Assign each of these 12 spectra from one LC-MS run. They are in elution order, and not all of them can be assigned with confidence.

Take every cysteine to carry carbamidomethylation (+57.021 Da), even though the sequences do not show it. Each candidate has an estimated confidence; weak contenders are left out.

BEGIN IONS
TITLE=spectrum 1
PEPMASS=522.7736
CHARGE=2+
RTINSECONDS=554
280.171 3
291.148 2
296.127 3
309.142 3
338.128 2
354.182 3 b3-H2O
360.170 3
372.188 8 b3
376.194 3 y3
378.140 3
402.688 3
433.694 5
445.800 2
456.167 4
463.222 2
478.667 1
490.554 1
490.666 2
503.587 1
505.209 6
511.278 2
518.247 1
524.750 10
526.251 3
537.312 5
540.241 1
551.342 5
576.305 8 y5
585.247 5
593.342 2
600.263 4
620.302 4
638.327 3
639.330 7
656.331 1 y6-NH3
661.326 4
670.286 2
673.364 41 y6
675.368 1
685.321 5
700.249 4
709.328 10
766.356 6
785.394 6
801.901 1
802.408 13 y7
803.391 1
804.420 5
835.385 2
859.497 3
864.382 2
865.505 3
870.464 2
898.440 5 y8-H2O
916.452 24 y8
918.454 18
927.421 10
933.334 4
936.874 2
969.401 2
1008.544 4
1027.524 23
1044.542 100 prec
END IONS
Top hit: KNEPSLNSR, probability 85%
Calculated mass: 1043.5360 Da | Observed mass: 1043.533 Da | Residues the ladder does not order: S5-L6, N7-R9

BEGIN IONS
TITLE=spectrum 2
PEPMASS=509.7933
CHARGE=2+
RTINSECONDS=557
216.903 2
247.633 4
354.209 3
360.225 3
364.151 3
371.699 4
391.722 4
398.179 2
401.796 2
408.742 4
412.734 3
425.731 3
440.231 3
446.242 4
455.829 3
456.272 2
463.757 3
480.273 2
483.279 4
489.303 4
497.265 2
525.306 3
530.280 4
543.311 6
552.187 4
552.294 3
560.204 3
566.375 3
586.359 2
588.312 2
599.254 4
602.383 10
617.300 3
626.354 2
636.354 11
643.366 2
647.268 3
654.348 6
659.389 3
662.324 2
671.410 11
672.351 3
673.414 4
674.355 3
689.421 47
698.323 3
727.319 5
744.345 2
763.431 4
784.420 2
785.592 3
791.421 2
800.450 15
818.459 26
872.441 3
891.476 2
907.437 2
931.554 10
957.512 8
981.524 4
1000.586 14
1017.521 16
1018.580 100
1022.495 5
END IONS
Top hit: unidentified
Observed mass: 1017.572 Da

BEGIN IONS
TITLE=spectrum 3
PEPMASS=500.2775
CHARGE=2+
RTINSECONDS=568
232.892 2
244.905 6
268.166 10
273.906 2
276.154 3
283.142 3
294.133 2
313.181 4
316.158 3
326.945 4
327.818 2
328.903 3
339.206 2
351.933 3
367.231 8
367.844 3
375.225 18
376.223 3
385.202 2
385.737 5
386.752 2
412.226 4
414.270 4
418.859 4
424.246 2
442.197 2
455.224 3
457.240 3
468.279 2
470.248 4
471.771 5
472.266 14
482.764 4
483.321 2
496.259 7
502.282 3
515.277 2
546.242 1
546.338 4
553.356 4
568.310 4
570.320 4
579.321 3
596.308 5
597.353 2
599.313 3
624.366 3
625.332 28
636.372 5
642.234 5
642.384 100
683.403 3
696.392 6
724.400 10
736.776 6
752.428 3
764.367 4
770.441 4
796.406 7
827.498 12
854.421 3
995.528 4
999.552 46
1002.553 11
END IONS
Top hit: none found
Observed mass: 998.540 Da

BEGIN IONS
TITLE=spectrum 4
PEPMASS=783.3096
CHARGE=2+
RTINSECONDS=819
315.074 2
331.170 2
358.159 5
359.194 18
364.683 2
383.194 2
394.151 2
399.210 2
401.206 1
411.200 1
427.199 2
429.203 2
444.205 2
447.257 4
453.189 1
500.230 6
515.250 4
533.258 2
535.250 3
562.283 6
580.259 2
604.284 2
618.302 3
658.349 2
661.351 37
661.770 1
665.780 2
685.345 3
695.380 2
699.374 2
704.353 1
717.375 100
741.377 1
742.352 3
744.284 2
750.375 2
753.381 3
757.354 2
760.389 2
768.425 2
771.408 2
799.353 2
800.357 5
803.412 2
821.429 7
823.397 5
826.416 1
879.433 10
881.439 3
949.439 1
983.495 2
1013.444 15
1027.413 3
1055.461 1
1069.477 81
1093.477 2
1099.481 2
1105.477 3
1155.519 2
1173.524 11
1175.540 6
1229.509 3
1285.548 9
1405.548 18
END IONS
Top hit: no reliable match
Observed mass: 1564.605 Da

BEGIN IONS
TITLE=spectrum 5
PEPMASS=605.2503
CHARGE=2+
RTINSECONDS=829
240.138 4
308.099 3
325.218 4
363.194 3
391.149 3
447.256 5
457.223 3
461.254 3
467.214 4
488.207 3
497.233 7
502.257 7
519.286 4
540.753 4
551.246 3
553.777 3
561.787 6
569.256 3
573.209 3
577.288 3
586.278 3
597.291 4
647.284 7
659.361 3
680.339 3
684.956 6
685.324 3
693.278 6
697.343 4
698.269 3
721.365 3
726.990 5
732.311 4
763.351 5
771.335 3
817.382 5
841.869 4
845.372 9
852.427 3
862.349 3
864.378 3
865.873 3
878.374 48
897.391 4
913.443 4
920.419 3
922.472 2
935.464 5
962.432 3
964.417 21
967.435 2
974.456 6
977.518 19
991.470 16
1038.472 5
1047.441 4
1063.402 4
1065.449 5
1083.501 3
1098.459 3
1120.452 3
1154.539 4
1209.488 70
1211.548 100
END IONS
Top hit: not identified
Observed mass: 1208.486 Da

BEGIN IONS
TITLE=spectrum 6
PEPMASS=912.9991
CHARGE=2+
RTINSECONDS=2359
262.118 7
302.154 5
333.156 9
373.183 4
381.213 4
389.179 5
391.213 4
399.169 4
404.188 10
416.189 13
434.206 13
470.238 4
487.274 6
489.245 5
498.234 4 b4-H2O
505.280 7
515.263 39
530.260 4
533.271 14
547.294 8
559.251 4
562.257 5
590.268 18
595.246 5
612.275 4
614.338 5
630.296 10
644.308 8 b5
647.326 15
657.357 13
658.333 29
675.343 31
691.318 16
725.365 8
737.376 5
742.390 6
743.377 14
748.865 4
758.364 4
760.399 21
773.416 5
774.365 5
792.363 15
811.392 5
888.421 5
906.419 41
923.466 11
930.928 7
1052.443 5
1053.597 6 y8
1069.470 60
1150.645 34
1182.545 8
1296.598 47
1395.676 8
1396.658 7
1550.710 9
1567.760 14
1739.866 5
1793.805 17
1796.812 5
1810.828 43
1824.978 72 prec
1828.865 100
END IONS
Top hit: ICELQKMYFLPKVR, probability 45%
Observed mass: 1823.984 Da

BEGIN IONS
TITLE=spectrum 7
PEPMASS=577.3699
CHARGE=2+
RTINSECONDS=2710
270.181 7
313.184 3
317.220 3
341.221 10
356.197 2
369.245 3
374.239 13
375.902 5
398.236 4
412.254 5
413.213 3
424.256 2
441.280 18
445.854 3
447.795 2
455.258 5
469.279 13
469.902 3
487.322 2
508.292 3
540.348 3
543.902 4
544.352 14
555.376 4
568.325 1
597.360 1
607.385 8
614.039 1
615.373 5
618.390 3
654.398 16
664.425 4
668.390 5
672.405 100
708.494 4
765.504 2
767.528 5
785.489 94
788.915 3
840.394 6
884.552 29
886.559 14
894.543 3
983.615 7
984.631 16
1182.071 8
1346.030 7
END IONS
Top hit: no confident match
Observed mass: 1152.725 Da

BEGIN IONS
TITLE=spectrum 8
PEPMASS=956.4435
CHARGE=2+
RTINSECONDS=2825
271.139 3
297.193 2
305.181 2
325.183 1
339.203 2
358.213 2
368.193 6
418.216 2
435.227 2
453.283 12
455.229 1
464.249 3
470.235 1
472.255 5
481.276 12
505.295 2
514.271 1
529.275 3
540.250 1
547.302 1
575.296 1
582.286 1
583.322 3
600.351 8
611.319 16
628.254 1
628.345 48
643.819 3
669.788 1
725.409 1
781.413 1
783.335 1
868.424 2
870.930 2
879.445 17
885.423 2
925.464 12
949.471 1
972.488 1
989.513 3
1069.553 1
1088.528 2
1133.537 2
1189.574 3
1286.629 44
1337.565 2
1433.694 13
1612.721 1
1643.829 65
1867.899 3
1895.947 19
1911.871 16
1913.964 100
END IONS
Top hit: not identified
Observed mass: 1910.872 Da

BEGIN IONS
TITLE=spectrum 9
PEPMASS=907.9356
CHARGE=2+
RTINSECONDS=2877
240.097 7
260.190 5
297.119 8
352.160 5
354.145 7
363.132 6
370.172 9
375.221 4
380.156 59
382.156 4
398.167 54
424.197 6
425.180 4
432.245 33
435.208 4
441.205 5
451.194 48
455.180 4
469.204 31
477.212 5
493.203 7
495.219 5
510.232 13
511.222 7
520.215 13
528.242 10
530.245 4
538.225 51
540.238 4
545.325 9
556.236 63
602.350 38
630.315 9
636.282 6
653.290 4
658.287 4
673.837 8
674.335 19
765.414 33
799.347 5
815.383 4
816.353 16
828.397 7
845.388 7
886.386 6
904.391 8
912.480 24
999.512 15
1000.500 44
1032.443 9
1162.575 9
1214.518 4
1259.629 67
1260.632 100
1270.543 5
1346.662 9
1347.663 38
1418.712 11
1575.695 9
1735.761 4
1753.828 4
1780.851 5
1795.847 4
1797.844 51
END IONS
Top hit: not identified
Observed mass: 1813.857 Da

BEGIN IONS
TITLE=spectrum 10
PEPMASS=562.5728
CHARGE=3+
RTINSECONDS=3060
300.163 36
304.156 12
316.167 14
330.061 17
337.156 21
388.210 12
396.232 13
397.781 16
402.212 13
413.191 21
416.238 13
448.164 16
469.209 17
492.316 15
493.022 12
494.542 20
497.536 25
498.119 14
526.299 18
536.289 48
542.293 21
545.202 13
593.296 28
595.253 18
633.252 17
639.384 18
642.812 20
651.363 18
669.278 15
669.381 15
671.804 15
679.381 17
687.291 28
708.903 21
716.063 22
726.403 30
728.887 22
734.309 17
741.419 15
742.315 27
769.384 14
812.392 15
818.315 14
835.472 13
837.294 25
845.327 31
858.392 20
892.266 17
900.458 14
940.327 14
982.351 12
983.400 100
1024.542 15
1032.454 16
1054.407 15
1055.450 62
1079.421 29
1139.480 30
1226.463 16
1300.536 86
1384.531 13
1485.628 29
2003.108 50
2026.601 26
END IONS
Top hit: no peptide assigned
Observed mass: 1684.697 Da

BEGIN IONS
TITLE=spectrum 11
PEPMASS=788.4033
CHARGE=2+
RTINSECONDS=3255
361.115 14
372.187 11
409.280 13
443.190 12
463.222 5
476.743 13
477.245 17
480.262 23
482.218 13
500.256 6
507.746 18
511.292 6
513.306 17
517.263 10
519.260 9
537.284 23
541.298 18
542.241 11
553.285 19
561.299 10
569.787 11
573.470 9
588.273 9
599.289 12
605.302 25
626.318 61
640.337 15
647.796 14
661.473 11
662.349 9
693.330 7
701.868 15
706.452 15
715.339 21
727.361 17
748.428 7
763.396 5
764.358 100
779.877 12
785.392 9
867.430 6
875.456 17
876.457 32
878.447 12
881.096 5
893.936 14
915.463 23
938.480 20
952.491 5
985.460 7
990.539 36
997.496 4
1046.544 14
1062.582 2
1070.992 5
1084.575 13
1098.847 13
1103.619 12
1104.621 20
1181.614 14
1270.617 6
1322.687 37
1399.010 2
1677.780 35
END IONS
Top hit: none found
Observed mass: 1574.792 Da

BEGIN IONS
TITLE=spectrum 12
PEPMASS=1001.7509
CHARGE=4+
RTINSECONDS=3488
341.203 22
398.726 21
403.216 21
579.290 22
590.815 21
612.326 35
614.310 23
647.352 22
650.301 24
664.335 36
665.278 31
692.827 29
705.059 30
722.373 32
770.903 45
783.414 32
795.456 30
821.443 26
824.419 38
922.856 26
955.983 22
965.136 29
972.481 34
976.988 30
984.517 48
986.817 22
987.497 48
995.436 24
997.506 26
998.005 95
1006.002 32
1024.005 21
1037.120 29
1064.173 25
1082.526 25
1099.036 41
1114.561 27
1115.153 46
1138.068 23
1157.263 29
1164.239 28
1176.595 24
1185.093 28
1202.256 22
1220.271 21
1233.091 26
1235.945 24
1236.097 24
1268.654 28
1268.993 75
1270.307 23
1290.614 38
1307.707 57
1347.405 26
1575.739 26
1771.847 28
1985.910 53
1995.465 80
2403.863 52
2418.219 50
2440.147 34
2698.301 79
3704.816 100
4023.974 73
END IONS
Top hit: no confident match
Observed mass: 4002.974 Da

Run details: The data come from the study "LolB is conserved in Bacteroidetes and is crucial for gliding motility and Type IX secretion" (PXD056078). Organism of origin: Flavobacterium johnsoniae. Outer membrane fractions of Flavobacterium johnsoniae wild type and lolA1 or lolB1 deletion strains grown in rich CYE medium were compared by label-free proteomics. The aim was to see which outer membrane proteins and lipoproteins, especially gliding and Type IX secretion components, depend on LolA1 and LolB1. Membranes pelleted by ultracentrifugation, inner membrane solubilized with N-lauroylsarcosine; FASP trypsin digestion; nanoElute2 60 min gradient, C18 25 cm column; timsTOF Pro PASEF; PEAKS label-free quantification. Digest: trypsin. Instrument = timsTOF Pro.